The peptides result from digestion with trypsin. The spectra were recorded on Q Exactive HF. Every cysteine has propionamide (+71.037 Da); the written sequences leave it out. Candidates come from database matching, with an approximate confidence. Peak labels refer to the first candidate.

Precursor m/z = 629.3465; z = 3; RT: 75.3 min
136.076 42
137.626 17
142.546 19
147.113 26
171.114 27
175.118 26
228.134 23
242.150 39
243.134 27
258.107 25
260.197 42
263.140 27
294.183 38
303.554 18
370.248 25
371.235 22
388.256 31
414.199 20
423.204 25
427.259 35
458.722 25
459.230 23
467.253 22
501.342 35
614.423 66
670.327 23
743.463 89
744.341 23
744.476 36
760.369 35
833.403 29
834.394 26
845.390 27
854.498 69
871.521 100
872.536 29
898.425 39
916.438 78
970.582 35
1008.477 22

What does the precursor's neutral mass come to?
First m/z − 1.00728, then × 3: 1885.018 Da.

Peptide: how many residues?
17 residues long.

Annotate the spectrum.
* 147.113 = y1
* 260.197 = y2
* 388.256 = y3
* 501.342 = y4
* 614.423 = y5
* 743.463 = y6
* 871.521 = y7
* 970.582 = y8
* 744.341 = b7
* 845.390 = b8
* 423.204 = b8²⁺
* 916.438 = b9
* 458.722 = b9²⁺
* 370.248 = y3-H2O
* 371.235 = y3-NH3
* 854.498 = y7-NH3
* 427.259 = y7-H2O²⁺
* 414.199 = b8-H2O²⁺
* 898.425 = b9-H2O
* 171.114 = internal AV
* 228.134 = internal QV
* 242.150 = internal LQ
* 243.134 = internal EL
* 258.107 = internal QE

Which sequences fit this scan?
ASKDQVDTAVQELLQLK
Reliability: 99%

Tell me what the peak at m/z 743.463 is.
m/z 743.463 = y6; the last 6 residues (ELLQLK), charge 1+.

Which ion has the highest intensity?
m/z: 871.521 | Ion: y7 | Description: the last 7 residues (QELLQLK), charge 1+